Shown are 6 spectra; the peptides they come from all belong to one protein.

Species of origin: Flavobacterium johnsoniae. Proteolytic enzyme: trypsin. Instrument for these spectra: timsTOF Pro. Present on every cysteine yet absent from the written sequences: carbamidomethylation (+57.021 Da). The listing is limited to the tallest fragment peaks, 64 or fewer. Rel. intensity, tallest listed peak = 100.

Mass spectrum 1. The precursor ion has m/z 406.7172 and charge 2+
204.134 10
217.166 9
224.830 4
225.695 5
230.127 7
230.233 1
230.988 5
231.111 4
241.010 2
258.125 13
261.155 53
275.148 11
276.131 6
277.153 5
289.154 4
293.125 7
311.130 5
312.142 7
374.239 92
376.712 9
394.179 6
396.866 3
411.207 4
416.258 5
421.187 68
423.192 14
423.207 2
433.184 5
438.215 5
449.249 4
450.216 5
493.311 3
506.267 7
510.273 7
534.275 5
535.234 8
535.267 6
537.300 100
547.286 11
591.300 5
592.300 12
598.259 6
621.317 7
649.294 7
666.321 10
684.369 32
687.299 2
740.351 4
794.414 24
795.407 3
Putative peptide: QFYLGGK
Match confidence: almost certain, 99%
Next best: none
Peaks accounted for: 537.300 [y5], 374.239 [y4], 421.187 [b3-18], 261.155 [y3], 684.369 [y6], 258.125 [b2-18], 666.321 [b6], 204.134 [y2], 649.294 [b6-17], 276.131 [b2], 277.153 [YL internal], 534.275 [b4-18]

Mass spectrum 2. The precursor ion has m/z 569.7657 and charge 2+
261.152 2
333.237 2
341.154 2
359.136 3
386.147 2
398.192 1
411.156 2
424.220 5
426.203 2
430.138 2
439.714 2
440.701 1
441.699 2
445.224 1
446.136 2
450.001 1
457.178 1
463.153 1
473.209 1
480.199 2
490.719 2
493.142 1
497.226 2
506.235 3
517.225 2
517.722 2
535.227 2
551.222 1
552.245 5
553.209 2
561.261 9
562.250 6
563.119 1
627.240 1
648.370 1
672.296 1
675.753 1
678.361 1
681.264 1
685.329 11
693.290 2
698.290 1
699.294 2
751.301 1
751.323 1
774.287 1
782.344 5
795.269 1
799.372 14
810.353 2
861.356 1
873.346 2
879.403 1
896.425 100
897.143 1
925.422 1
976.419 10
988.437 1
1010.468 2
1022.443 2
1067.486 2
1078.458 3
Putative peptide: AGNPNNFYGGK
Match confidence: almost certain, 99%
Next best: none
Peaks accounted for: 896.425 [y8], 799.372 [y7], 685.329 [y6], 782.344 [y7-17], 424.220 [y4], 497.226 [y9-17^2+], 1067.486 [y10], 261.152 [y3], 1010.468 [y9], 698.290 [b7-17], 551.222 [b6-17], 861.356 [b8-17], 879.403 [y8-17]

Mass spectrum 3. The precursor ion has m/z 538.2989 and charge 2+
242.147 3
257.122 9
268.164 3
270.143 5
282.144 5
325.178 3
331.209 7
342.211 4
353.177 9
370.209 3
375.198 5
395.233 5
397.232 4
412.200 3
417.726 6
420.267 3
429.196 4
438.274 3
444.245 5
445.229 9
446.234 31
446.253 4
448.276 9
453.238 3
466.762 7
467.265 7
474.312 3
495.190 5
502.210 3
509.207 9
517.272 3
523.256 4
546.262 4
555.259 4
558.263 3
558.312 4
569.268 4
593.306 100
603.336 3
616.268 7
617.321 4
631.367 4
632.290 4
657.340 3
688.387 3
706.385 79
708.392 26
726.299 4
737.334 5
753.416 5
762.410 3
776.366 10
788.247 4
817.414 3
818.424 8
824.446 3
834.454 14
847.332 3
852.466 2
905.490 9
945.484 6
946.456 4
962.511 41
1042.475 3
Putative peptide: LGAQLFDGVR
Match confidence: almost certain, 99%
Next best: none
Peaks accounted for: 593.306 [y5], 706.385 [y6], 962.511 [y9], 446.234 [y4], 834.454 [y7], 905.490 [y8], 353.177 [b4-17], 331.209 [y3], 417.726 [y7^2+], 945.484 [y9-17], 444.245 [y8-18^2+], 342.211 [a4], 817.414 [y7-17], 370.209 [b4], 242.147 [b3], 688.387 [y6-18], 453.238 [y8^2+]

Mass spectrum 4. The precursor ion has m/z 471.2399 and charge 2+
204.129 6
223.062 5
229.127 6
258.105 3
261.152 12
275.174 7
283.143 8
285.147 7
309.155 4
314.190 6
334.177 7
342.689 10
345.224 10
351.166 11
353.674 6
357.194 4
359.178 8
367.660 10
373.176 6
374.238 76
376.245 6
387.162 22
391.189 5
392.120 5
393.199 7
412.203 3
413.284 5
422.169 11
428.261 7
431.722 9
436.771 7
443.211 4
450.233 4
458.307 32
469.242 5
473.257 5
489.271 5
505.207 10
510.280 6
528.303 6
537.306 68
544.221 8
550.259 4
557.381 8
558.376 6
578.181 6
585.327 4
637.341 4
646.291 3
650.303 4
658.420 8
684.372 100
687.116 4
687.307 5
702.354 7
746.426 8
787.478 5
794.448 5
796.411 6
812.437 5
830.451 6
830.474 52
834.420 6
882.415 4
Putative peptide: EQFYLGGK
Match confidence: almost certain, 98%
Next best: none
Peaks accounted for: 684.372 [y6], 374.238 [y4], 537.306 [y5], 387.162 [b3-18], 261.152 [y3], 342.689 [y6^2+], 334.177 [y6-17^2+], 812.437 [y7], 258.105 [b2]

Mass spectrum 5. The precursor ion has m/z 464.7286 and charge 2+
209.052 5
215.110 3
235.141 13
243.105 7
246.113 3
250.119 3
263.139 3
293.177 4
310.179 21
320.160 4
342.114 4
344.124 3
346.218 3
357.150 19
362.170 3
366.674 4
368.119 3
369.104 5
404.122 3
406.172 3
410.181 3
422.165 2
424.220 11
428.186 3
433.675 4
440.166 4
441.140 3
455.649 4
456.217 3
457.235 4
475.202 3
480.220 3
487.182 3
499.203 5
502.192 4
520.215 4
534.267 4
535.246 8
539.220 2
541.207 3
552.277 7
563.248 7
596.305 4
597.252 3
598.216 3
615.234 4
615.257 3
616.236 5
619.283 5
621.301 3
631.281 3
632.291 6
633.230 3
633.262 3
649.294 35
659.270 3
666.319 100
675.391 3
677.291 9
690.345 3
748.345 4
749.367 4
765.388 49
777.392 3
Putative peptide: YVNQNYK
Match confidence: almost certain, 99%
Next best: none
Peaks accounted for: 666.319 [y5], 765.388 [y6], 649.294 [y5-17], 310.179 [y2], 357.150 [NQN internal], 235.141 [a2], 424.220 [y3], 535.246 [y4-17], 552.277 [y4], 619.283 [b5], 534.267 [y4-18], 520.215 [NQNY internal], 456.217 [prec-17^2+], 263.139 [b2], 406.172 [QNY internal]

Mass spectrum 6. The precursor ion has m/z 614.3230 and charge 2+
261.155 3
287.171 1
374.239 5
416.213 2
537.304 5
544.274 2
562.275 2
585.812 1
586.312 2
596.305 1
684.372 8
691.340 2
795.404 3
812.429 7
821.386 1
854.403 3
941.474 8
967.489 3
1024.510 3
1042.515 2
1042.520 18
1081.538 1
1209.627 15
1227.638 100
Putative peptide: GKTEQFYLGGK
Match confidence: almost certain, 99%
Next best: none
Peaks accounted for: 1227.638 [prec], 1042.520 [y9], 941.474 [y8], 684.372 [y6], 812.429 [y7], 537.304 [y5], 374.239 [y4], 261.155 [y3], 1024.510 [b9], 795.404 [y7-17], 854.403 [b7], 967.489 [b8], 416.213 [b4], 544.274 [b5], 691.340 [b6], 585.812 [y10^2+], 287.171 [b3], 1081.538 [b10]

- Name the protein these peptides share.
  Porin (SAMN05444388_101124, A0A1M5FVJ1).

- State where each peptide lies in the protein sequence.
  LGAQLFDGVR (113-122), GKTEQFYLGGK (395-405), EQFYLGGK (398-405), QFYLGGK (399-405), YVNQNYK (444-450), AGNPNNFYGGK (461-471).

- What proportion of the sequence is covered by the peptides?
  Coverage: 39 of 483 residues, 8%.